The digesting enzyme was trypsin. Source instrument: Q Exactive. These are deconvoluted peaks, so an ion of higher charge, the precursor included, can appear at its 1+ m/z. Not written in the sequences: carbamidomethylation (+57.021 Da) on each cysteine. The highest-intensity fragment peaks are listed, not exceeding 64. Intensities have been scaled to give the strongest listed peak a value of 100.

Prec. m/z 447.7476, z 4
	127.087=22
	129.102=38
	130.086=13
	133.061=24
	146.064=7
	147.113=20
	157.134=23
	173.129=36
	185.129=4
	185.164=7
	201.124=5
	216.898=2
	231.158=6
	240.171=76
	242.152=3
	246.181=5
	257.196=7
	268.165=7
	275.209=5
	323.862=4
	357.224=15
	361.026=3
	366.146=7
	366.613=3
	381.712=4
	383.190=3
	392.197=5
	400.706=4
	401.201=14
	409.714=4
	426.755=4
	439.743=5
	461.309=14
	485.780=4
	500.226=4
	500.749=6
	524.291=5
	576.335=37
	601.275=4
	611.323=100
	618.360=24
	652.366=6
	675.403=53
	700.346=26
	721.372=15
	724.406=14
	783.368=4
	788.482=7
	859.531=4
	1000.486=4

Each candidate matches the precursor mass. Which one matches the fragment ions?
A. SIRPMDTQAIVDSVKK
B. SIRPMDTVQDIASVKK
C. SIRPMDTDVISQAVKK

Option: A; peptide: SIRPMDTQAIVDSVKK.

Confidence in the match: 0.99
Peak annotations: [(129.102, "y1-H2O"), (130.086, "y1-NH3"), (147.113, "y1"), (173.129, "a2"), (201.124, "b2"), (231.158, "y4²⁺"), (257.196, "y2-H2O"), (275.209, "y2"), (357.224, "b3"), (392.197, "b7-H2O²⁺"), (401.201, "b7²⁺"), (461.309, "y4"), (485.780, "y9-NH3²⁺"), (500.226, "internal RPMD"), (500.749, "b9²⁺"), (576.335, "y5"), (675.403, "y6"), (700.346, "b6"), (788.482, "y7"), (859.531, "y8"), (1000.486, "b9")]